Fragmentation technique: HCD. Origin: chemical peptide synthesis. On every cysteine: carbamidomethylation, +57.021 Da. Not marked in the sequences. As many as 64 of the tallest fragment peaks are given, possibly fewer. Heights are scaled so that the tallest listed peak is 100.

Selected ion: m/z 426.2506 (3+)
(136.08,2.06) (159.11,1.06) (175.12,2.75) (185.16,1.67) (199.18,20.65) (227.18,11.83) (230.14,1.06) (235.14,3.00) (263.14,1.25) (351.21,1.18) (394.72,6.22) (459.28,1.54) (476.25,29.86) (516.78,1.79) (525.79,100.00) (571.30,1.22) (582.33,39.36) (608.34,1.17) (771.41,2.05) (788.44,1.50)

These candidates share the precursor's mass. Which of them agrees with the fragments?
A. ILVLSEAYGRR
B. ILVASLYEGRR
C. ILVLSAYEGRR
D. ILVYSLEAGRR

Result: D, ILVYSLEAGRR. Per candidate, the matched b and y ions number 5 for A, 5 for B, 5 for C and 10 for D.

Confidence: 0.99
Annotated peaks: 136.08 -> immonium Y | 175.12 -> y1 | 199.18 -> a2 | 227.18 -> b2 | 230.14 -> y4²⁺ | 235.14 -> internal VY-CO | 263.14 -> internal VY | 351.21 -> y6²⁺ | 394.72 -> y7²⁺ | 459.28 -> y4 | 476.25 -> y8²⁺ | 516.78 -> y9-H2O²⁺ | 525.79 -> y9²⁺ | 571.30 -> y5-NH3 | 582.33 -> y10²⁺ | 771.41 -> y7-NH3 | 788.44 -> y7